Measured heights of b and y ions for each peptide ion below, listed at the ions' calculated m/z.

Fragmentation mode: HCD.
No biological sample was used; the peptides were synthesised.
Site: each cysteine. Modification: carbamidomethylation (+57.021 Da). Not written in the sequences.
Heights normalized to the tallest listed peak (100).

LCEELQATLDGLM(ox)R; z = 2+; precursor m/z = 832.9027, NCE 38
175.12[36] = y1
274.12[100] = b2
322.15[7] = y2
403.16[48] = b3
435.24[1] = y3
492.26[72] = y4
532.21[52] = b4
607.29[18] = y5
645.29[5] = b5
720.37[18] = y6
821.42[30] = y7
892.46[42] = y8
1020.51[24] = y9
1133.60[13] = y10
1262.64[5] = y11
1391.68[5] = y12

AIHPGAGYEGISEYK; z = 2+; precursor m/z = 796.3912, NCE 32
147.11[9] = y1
185.13[1] = b2
310.18[23] = y2
322.19[98] = b3
419.24[1] = b4
439.22[3] = y3
448.72[1] = b9²⁺
476.26[1] = b5
477.23[1] = b10²⁺
526.25[12] = y4
533.77[1] = b11²⁺
547.30[3] = b6
577.29[1] = b12²⁺
604.32[1] = b7
635.80[22] = y12²⁺
639.33[2] = y5
696.36[14] = y6
704.33[19] = y13²⁺
760.87[1] = y14²⁺
767.38[2] = b8
825.40[6] = y7
896.43[3] = b9
953.45[5] = b10
988.46[3] = y8
1045.48[8] = y9
1066.53[5] = b11
1116.52[6] = y10
1153.56[2] = b12
1173.54[18] = y11
1270.59[100] = y12
1282.61[7] = b13
1407.65[1] = y13
1445.67[2] = b14

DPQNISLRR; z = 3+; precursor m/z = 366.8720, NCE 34
166.11[1] = y2²⁺
175.12[76] = y1
213.09[5] = b2
222.66[3] = y3²⁺
266.17[20] = y4²⁺
322.71[20] = y5²⁺
331.22[2] = y2
341.15[2] = b3
379.74[66] = y6²⁺
443.76[100] = y7²⁺
492.29[19] = y8²⁺
531.34[5] = y4
644.42[1] = y5

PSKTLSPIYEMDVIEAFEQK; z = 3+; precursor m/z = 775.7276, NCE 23
147.11[25] = y1
275.17[7] = y2
376.18[5] = y6²⁺
404.21[11] = y3
551.28[37] = y4
558.80[44] = b10²⁺
605.29[13] = y10²⁺
614.35[29] = b6
622.32[48] = y5
624.32[24] = b11²⁺
681.83[90] = b12²⁺
731.37[50] = b13²⁺
751.35[82] = y12²⁺
751.36[82] = y6
787.91[36] = b14²⁺
824.49[23] = b8
852.43[22] = b15²⁺
856.42[23] = y14²⁺
864.45[100] = y7
887.95[23] = b16²⁺
961.48[32] = b17²⁺
1026.01[10] = b18²⁺
1078.54[55] = y9
1209.58[11] = y10

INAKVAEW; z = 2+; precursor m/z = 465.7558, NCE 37
205.10[100] = y1
228.13[64] = b2
299.17[32] = b3
334.14[8] = y2
405.18[4] = y3
427.27[8] = b4
504.25[4] = y4
526.33[19] = b5
597.37[14] = b6
632.34[27] = y5
703.38[26] = y6
726.41[5] = b7
817.42[21] = y7

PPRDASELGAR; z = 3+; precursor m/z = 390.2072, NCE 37
175.12[67] = y1
195.11[8] = b2
233.62[19] = b4²⁺
246.16[7] = y2
269.14[2] = b5²⁺
303.18[67] = y3
312.66[3] = b6²⁺
351.21[2] = b3
377.18[3] = b7²⁺
416.26[56] = y4
466.24[6] = b4
487.75[7] = y9²⁺
536.28[100] = y10²⁺
537.28[18] = b5
545.30[12] = y5
624.31[8] = b6
632.34[13] = y6
703.37[25] = y7
753.35[15] = b7
818.40[35] = y8

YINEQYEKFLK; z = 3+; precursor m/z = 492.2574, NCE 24
147.11[4] = y1
204.14[1] = y3²⁺
260.20[1] = y2
268.18[1] = y4²⁺
277.15[9] = b2
332.71[1] = y5²⁺
391.20[1] = b3
407.27[2] = y3
414.24[1] = y6²⁺
478.27[2] = y7²⁺
520.24[1] = b4
535.36[2] = y4
542.79[4] = y8²⁺
599.81[100] = y9²⁺
608.29[1] = b9²⁺
648.30[1] = b5
656.35[26] = y10²⁺
664.40[2] = y5
664.83[1] = b10²⁺
811.36[1] = b6
827.47[3] = y6
940.40[1] = b7
955.52[2] = y7
1068.50[1] = b8
1084.57[1] = y8
1198.61[1] = y9
1215.57[1] = b9

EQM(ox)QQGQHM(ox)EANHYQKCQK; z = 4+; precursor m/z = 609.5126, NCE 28
147.11[1] = y1
258.11[6] = b2
405.14[2] = b3
427.71[5] = y6²⁺
496.24[2] = y7²⁺
530.57[12] = y12³⁺
573.26[17] = y13³⁺
588.78[5] = y9²⁺
592.26[100] = y14³⁺
634.95[27] = y15³⁺
677.64[21] = y16³⁺
691.36[6] = y5
720.96[13] = b17³⁺
726.65[55] = y17³⁺
726.82[4] = y11²⁺
763.65[5] = b18³⁺
795.35[10] = y12²⁺
854.42[6] = y6
887.89[5] = y14²⁺

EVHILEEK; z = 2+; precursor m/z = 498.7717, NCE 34
147.11[38] = y1
229.12[3] = b2
240.13[15] = b4²⁺
276.16[48] = y2
316.19[1] = y5²⁺
361.20[1] = b6²⁺
366.18[58] = b3
384.72[100] = y6²⁺
405.20[13] = y3
434.25[11] = y7²⁺
479.26[15] = b4
518.28[40] = y4
592.35[6] = b5
631.37[29] = y5
721.39[5] = b6
768.43[17] = y6
850.43[1] = b7
867.49[1] = y7

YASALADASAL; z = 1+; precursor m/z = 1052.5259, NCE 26
235.11[9] = b2
290.17[6] = y3
322.14[13] = b3
361.21[4] = y4
393.18[41] = b4
476.24[4] = y5
506.26[67] = b5
547.27[24] = y6
577.30[65] = b6
660.36[17] = y7
692.33[100] = b7
731.39[5] = y8
763.36[90] = b8
818.43[7] = y9
850.39[53] = b9
921.43[29] = b10

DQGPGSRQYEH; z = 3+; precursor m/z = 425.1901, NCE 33
156.08[100] = y1
244.09[18] = b2
285.12[4] = y2
301.11[3] = b3
410.19[7] = y6²⁺
438.70[18] = y7²⁺
448.18[4] = y3
487.23[31] = y8²⁺
515.74[57] = y9²⁺
579.77[2] = y10²⁺
819.37[4] = y6
876.40[15] = y7

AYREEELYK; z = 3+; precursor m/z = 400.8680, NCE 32
147.11[100] = y1
235.11[4] = b2
310.18[77] = y2
391.21[13] = b3
423.26[18] = y3
483.75[37] = y7²⁺
520.25[13] = b4
552.30[11] = y4
565.28[69] = y8²⁺
649.29[24] = b5
778.34[24] = b6
810.39[5] = y6
891.42[4] = b7

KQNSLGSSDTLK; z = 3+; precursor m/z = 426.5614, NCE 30
147.11[16] = y1
229.62[6] = b4²⁺
257.16[3] = b2
260.20[11] = y2
325.67[3] = y6²⁺
354.18[7] = y7²⁺
361.24[16] = y3
371.20[13] = b3
458.24[67] = b4
476.27[13] = y4
563.30[30] = y5
571.32[3] = b5
628.34[6] = b6
650.34[22] = y6
707.36[100] = y7